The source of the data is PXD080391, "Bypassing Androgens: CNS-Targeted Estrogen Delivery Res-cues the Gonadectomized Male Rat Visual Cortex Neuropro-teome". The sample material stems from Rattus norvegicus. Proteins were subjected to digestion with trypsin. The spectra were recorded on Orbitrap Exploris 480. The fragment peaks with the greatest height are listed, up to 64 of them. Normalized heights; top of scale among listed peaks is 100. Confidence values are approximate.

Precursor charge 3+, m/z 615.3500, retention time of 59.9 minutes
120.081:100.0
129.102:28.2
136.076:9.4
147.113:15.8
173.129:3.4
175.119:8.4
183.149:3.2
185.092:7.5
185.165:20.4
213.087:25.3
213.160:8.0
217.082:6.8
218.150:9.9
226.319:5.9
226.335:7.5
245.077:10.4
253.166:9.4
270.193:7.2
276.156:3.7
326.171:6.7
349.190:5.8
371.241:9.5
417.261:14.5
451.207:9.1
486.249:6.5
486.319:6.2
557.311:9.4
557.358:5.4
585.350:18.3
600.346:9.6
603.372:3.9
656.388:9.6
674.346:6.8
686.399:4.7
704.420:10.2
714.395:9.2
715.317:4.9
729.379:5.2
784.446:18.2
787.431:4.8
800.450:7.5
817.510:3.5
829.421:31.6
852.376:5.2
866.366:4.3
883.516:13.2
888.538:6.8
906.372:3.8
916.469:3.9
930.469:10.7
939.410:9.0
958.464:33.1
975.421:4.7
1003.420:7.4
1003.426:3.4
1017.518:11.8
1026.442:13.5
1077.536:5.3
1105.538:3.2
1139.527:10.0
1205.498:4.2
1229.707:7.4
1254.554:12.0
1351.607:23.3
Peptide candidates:
#1 VKKEDEVQAITTLIEK [highly likely, 90%]
Elemental formula: C81H142N20O28 | Precursor error: -1.1 ppm | Intensity explained: 11% | Protein's organism: Rattus norvegicus | Precursor neutral mass: 1843.028 Da | Residues the ladder does not order: V1-E6, V7-Q8, T12-I14
Matched peaks: y1-H2O = 129.102; y1 = 147.113; y2 = 276.156; y5 = 603.372; y6 = 704.420; b6 = 729.379; y7 = 817.510; y8 = 888.538
Probable second peptide in the scan: LSM(+15.99)VQVWPVR (2+), giving y1 = 175.119; y3 = 371.241; y5 = 656.388; y6 = 784.446; y7 = 883.516